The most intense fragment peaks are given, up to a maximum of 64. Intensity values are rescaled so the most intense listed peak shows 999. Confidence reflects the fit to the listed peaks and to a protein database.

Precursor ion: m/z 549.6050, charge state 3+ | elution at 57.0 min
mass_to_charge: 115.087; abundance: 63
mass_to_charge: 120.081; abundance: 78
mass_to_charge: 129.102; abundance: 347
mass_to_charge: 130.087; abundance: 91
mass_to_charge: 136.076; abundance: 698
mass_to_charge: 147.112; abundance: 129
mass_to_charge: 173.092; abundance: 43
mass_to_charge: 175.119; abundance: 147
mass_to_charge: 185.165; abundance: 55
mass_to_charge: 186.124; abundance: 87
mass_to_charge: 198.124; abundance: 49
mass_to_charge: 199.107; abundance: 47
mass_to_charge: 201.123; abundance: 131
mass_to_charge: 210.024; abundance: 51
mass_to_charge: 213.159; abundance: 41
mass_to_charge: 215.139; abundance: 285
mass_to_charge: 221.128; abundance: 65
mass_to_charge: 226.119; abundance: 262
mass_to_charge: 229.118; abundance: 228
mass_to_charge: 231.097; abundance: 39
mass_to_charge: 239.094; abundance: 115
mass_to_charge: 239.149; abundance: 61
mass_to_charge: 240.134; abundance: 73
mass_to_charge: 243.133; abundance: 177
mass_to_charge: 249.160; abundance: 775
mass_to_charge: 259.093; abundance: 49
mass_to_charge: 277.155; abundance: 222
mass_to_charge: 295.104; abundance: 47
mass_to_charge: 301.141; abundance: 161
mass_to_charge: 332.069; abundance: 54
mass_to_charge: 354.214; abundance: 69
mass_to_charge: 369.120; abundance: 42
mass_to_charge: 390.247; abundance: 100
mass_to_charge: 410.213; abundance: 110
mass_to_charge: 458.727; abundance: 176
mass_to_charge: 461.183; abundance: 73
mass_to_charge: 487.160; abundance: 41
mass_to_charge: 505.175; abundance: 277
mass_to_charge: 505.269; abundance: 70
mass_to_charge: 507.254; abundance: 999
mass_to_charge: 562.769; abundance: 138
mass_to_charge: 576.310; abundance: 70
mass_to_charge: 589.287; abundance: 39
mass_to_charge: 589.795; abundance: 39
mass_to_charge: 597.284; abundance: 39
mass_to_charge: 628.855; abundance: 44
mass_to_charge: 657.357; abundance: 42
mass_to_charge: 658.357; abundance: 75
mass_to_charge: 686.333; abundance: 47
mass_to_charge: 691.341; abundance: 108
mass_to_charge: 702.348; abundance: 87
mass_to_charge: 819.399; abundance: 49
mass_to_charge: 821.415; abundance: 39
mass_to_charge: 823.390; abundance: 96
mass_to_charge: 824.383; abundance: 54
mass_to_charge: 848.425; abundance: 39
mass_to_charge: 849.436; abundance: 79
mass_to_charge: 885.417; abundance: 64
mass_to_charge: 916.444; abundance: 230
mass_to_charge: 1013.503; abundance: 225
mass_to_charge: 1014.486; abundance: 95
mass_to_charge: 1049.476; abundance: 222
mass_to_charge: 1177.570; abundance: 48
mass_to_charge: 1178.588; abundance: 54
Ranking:
* YIVEEPPQDADSKR (prob. 99%)
Monoisotopic mass: 1645.7948 Da | Precursor mass error: -1.0 ppm | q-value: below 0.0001 | Neutral mass: 1645.793 Da
Fragment ions:
ion	m/z
y1 +R	175.119
y3 +SK	390.247
y5 +AD	576.310
y6 +D	691.341
y7 +Q	819.399
y8 +P	916.444
y8++	458.727
y9 +P	1013.503
y9++	507.254
b2 +YI	277.155
b4 +VE	505.269
y10-H2O++	562.769
a2	249.160
int(IV-CO)	185.165
int(PQ-CO)	198.124
int(VE-CO)	201.123
int(IV)	213.159
int(PQ)	226.119
int(VE)	229.118
int(EE-CO)	231.097
int(EE)	259.093
imm Y	136.076

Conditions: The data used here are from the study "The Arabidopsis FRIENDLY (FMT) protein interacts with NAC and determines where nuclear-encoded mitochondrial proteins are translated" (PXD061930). The sample comes from Arabidopsis thaliana. The sample: material: seedlings; time: 8 days growth, 6 h biotin labelling; medium: liquid medium; extract: streptavidin-purified biotinylated proteins, on-bead trypsin digest. The sample was digested using trypsin. Data were collected on Q Exactive Plus.